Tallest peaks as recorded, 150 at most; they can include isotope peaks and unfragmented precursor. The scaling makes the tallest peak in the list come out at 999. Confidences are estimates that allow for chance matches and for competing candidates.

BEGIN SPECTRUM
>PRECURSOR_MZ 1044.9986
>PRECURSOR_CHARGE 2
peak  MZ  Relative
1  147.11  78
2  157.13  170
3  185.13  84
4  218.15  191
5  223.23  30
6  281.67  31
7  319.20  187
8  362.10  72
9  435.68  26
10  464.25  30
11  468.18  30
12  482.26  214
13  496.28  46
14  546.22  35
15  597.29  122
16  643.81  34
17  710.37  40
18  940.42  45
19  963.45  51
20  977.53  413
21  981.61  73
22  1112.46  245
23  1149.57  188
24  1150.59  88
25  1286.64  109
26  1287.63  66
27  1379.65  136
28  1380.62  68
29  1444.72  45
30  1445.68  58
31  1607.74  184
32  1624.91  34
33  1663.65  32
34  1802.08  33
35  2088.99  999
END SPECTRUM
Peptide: AIMDDVSAHGDPAVIDYTAK
Certainty: 99%
Close rivals: none close
Modifications: none | Molecular formula: C90H141N23O32S | Precursor mass error: -0.3 ppm | Explained intensity: 82% | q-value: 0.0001 | Protein: Histidinol dehydrogenase (hisD, A0A060HU31) | Residues: 38-57 | Protein's organism: Nitrososphaera viennensis | Precursor neutral mass: 2087.983 Da
Identified fragments: 2088.99 is precursor, 977.53 is y9, 1112.46 is b11, 482.26 is y4, 218.15 is y2, 1149.57 is y11, 319.20 is y3, 1607.74 is b16, 157.13 is a2, 597.29 is y5, 1286.64 is y12, 185.13 is b2, 147.11 is y1, 362.10 is int(MDD), 496.28 is int(PAVID), 940.42 is b9, 1444.72 is y14, 710.37 is y6, 546.22 is b5, 643.81 is y12^2, 464.25 is y4-H2O

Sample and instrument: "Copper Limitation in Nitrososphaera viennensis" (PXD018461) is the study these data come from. The material is from Nitrososphaera viennensis EN76. Sample conditions: strain: EN76; material: cells; treatment: copper limitation (TETA chelator); time: 13 days; extract: TRIzol protein extract. Proteins were subjected to digestion with trypsin. Instrument: Q Exactive Plus. Charge deconvolution was applied to those fragments whose charge was readable.